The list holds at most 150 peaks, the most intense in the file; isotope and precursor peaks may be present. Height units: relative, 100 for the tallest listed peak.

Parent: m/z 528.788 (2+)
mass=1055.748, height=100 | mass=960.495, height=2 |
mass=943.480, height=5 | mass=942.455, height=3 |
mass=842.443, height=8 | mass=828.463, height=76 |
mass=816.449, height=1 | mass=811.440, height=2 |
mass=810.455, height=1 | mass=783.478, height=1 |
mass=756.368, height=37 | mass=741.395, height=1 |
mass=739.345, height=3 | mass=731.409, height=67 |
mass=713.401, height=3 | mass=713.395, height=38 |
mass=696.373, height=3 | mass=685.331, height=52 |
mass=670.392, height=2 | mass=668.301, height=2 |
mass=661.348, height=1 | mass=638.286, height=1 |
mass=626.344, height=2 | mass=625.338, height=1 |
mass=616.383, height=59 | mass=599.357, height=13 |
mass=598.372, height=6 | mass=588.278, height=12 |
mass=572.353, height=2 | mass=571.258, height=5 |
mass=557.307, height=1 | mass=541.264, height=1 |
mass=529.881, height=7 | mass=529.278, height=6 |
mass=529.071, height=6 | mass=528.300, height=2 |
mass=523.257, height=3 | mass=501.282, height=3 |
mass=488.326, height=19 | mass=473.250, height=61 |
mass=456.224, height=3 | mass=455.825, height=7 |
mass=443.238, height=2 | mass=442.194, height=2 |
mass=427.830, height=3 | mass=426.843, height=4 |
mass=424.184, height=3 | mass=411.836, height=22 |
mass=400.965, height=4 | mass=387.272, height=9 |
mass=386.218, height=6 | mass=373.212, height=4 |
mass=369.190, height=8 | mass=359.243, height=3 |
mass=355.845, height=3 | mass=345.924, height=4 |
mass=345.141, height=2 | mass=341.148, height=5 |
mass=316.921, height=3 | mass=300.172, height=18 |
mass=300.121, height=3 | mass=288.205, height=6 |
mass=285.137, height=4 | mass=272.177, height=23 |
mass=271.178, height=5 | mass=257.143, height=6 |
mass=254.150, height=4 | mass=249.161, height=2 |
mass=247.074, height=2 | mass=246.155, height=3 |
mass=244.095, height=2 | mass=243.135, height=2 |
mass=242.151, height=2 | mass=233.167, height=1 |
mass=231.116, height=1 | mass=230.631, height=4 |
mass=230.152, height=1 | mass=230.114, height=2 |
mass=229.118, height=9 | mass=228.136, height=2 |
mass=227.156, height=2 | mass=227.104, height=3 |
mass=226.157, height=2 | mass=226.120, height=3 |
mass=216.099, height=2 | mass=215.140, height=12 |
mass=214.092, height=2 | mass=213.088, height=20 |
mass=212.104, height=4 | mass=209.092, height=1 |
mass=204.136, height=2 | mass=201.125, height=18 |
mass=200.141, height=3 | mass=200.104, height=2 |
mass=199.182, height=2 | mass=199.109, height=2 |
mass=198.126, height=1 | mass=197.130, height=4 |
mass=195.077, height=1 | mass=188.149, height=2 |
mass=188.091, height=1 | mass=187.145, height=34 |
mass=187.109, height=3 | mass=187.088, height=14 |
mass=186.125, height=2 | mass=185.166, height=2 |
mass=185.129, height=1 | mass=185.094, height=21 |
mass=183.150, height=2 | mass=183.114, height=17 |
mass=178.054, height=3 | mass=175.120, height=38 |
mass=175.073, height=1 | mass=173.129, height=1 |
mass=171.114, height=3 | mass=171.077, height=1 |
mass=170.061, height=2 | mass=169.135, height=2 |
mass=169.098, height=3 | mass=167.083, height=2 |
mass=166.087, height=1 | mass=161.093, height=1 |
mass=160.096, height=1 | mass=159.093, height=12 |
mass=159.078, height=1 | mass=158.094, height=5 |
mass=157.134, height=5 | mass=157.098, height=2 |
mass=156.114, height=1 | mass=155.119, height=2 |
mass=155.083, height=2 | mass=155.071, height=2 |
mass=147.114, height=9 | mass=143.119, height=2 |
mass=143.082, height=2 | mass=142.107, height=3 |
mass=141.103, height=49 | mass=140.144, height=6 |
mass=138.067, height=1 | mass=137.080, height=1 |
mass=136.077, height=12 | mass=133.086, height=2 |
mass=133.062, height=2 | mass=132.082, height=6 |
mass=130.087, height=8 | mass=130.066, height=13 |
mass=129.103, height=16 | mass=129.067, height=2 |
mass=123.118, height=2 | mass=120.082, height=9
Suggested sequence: IDPDQTVIR
Assignment confidence: 0.99
Also possible: none
Molecular formula: C45H77N13O16
Backbone bonds with an ion: 8 of 8
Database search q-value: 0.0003
Source protein: Zinc finger FYVE domain-containing protein 16 (ZFYVE16, Q7Z3T8)
Species: Homo sapiens
Precursor neutral mass: 1055.561 Da
Residues whose order the peaks leave open: none
Peak identities:
ion	m/z
y1-NH3	158.094
y1	175.120
a2	201.125
b2	229.118
y2-NH3	271.178
y2	288.205
int PDQ	341.148
int DQT	345.141
y3	387.272
int PDQT	442.194
y4	488.326
int PDQTV	541.264
y5-H2O	598.372
y5-NH3	599.357
y5	616.383
y6-H2O	713.395
y6	731.409
y7-H2O	810.455
y7-NH3	811.440
y7	828.463
y8	943.480

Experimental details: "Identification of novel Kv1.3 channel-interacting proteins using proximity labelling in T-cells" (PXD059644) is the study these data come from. The biological material was derived from Homo sapiens. Sample conditions: strain: Jurkat clone E6-1; material: cells; medium: RPMI-1640 with 10% FBS. The protein sample was treated with trypsin for digestion. MS instrument: Q Exactive. Peaks come from MaxQuant's processed lists, in which most multiply charged fragments are given as 1+.